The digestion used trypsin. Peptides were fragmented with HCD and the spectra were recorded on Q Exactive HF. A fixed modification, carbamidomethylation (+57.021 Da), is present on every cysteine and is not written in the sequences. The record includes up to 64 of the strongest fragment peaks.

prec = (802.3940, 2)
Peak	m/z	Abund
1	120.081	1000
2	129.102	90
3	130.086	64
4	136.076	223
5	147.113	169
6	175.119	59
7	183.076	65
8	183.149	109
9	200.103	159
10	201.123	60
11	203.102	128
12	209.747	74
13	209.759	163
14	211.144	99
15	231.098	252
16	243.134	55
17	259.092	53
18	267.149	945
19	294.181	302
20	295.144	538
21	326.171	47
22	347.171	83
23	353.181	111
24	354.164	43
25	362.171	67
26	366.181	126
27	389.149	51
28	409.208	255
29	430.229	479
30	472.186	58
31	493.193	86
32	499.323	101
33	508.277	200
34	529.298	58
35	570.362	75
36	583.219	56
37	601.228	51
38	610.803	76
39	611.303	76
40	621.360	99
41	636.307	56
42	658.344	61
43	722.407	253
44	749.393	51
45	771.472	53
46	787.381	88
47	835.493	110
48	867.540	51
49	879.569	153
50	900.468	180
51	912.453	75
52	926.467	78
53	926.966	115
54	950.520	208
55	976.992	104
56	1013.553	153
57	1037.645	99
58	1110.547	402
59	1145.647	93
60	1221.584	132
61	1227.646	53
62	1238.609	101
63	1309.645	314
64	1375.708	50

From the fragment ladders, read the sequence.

Neutral precursor mass: 1602.773 Da, from m/z 802.3940 at charge 2+.

Beginning at water plus a proton (19.018), read the y ions from the C-terminus:
y1 147.113: +128.095 = K
y2 294.181: +147.068 = F
y3 409.208: +115.027 = D
y4 508.277: +99.069 = V
y5 621.360: +113.083 = L/I
y6 722.407: +101.047 = T
y7 835.493: +113.086 = L/I
y8 950.520: +115.027 = D
y9 1110.547: +160.027 = C(+57.02)
y10 1238.609: +128.062 = Q
y11 1309.645: +71.036 = A
Going from the last y ion to the whole peptide (MH+): 294.14 = a gap consistent with F + F

The b-ion series, read from the N-terminus, with a start of 1.007 (one proton):
b2 295.144: +294.137 = a gap consistent with F + F
b3 366.181: +71.037 = A

Partial sequence: {294.137}AQCDLTLVDFK. Mass does not tell L from I, so L stands for either.

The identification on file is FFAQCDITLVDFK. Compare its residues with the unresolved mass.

- FF: calculated 294.137, observed 294.137
The peptide's calculated mass is 1602.775 Da.

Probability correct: 0.99
Peak labels:
147.113  y1
294.181  y2
409.208  y3
508.277  y4
621.360  y5
722.407  y6
835.493  y7
950.520  y8
1110.547  y9
1238.609  y10
1309.645  y11
295.144  b2
366.181  b3
129.102  y1-H2O
130.086  y1-NH3
1221.584  y10-NH3
610.803  y10-H2O 2+
267.149  a2
200.103  internal AQ
347.171  internal FAQ
362.171  internal VDF
389.149  internal CDI
120.081  imm. F
611.303  y10-H2O 2+ isotope